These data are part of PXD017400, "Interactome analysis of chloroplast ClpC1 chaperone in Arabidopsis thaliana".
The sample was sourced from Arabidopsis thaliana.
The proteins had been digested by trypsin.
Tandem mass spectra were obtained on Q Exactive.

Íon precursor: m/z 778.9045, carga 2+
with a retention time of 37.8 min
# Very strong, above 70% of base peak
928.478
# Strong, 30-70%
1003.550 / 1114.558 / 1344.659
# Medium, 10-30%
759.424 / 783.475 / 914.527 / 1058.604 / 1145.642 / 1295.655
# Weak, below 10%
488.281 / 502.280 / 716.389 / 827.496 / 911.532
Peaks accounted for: 928.478 y8; 1114.558 y9; 1344.659 y11; 716.389 y6; 488.281 y4
Suggested sequence: IVTEWPDLDLEAR
Assignment confidence: very likely, 90%
Intensity explained: 48% | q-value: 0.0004
Probably co-isolated: LGIQSFQPILVEGR/2 at m/z 778.94, with 783.475 y7; 911.532 y8; 1058.604 y9; 1145.642 y10